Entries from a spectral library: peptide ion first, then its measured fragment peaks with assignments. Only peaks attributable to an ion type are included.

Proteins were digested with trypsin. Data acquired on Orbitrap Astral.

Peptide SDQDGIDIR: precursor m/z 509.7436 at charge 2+
203.066	41	b2
288.202	100	y2
399.707	40	y7-H2O++
403.229	53	y3
573.334	60	y5
688.362	65	y6
799.392	31	y7-NH3
816.419	30	y7
Chance of being right: 99%

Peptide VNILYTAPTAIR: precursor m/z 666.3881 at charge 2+
136.076	8	immonium Y
175.119	9	y1
186.123	6	a2
197.092	12	b2-NH3
200.139	6	internal NI-CO
214.118	100	b2
228.134	7	internal NI
299.207	8	a3
327.202	50	b3
557.340	21	y5
628.377	12	y6
729.424	53	y7
892.487	76	y8
1005.574	33	y9
Chance of being right: 99%

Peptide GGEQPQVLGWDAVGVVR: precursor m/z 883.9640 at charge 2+
115.050	28	b2
175.119	31	y1
226.118	41	internal QP
244.092	36	b3
325.187	48	internal PQV
600.380	36	y6
715.409	29	y7
958.510	88	y9
959.512	100	y9 isotope
1071.594	85	y10
1170.662	48	y11
1395.774	86	y13
Chance of being right: 99%

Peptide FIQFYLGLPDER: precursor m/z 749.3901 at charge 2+
120.081	100	immonium F
136.076	72	immonium Y
175.119	95	y1
233.164	93	a2
304.161	93	y2
389.218	57	b3
516.240	45	y4
686.346	73	y6
962.496	44	y8
1109.564	64	y9
Chance of being right: 99%